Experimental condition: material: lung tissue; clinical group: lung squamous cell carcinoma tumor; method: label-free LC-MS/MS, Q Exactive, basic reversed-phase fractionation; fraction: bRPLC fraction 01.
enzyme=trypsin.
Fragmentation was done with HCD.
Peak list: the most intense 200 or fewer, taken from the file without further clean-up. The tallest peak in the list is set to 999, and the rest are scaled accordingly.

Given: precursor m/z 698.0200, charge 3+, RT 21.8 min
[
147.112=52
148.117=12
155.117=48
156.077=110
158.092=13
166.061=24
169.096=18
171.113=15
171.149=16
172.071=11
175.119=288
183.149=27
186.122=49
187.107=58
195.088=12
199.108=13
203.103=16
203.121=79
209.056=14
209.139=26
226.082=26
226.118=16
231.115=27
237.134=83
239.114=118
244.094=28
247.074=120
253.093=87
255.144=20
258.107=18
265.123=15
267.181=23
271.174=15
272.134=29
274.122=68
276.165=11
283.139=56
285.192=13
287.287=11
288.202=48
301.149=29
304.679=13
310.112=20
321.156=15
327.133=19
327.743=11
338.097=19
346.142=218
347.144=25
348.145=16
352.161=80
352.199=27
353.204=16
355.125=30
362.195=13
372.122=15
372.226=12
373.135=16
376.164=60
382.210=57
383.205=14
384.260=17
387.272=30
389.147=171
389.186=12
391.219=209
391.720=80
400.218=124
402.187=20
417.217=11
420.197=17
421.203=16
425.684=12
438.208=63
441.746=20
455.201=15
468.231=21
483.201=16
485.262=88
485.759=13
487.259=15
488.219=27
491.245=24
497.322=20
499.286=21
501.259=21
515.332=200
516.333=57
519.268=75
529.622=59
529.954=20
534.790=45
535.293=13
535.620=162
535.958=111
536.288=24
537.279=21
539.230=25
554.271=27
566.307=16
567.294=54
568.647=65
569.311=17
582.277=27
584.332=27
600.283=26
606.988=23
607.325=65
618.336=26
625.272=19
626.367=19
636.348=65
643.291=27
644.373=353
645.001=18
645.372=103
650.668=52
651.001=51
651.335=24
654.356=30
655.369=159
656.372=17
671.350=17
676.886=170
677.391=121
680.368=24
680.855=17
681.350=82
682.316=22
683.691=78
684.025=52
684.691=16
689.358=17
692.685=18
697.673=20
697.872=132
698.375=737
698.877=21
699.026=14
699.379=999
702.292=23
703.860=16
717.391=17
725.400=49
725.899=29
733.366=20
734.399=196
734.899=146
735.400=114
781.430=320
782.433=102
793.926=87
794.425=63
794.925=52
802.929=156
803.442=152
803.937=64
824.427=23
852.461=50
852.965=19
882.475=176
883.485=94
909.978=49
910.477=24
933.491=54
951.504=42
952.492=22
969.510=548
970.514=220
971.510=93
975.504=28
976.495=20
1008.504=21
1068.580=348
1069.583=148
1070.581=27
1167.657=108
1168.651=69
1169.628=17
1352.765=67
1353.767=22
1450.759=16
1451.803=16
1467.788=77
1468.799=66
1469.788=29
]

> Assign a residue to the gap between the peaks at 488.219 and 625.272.
The gap amounts to 137.053; the matching residue is histidine (H) at residue mass 137.059.

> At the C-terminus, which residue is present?
R (arginine).

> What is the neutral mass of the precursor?
The expression (m/z − 1.00728) × 3 evaluates to 2091.038 Da.

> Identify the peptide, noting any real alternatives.
1) (carb)-VMDVHDGKVVSTHEQVLR, 0.90

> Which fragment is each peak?
969.510 -> y8, 644.373 -> y5, 1068.580 -> y9, 781.430 -> y6, 175.119 -> y1, 970.514 -> y8+i, 346.142 -> int(MDV), 391.219 -> y6^2, 515.332 -> y4, 734.399 -> y13^2, 882.475 -> y7, 389.147 -> b3, 676.886 -> y12^2, 802.929 -> y14^2, 1069.583 -> y9+i, 734.899 -> y13^2+i, 400.218 -> int(DGKV), 677.391 -> y12^2+i, 247.074 -> int(MD), 239.114 -> int(TH), 735.400 -> y13^2+2i, 1167.657 -> y10, 645.372 -> y5+i, 782.433 -> y6+i, 883.485 -> y7+i, 971.510 -> y8+2i, 485.262 -> y8^2, 793.926 -> y14-18^2, 253.093 -> int(HD), 237.134 -> int(VH), 352.161 -> int(DVH), 391.720 -> y6^2+i, 1467.788 -> y13, 1168.651 -> y10+i, 274.122 -> b2, 1352.765 -> y12, 1468.799 -> y13+i, 568.647 -> y15^3, 438.208 -> int(HDGK), 794.425 -> y14-18^2+i, 187.107 -> int(VS), 382.210 -> y6-18^2, 516.333 -> y4+i, 794.925 -> y14-18^2+2i, 650.668 -> y17^3, 651.001 -> y17^3+i, 852.461 -> y15^2, 909.978 -> y16^2, 186.122 -> int(GK), 725.400 -> y13-18^2, 288.202 -> y2, 534.790 -> y9^2, 951.504 -> y8-18, 387.272 -> y3, 725.899 -> y13-18^2+i, 301.149 -> int(DGK), 975.504 -> y17^2, 1070.581 -> y9+2i, 488.219 -> b4, 584.332 -> y10^2, 209.139 -> int(VH-28), 347.144 -> int(MDV)+i, 910.477 -> y16^2+i, 651.335 -> y17^3+2i, 606.988 -> y16^3, 952.492 -> y8-17, 1353.767 -> y12+i, 441.746 -> y7^2, 310.112 -> int(HDG), 497.322 -> y4-18, 625.272 -> b5, 852.965 -> y15^2+i, 626.367 -> y5-18, 169.096 -> int(VS-18), 258.107 -> int(EQ), 384.260 -> int(GKVV), 483.201 -> int(MDVH), 1450.759 -> y13-17, 271.174 -> y2-17, 535.293 -> y9^2+i, 158.092 -> y1-17, 285.192 -> int(GKV)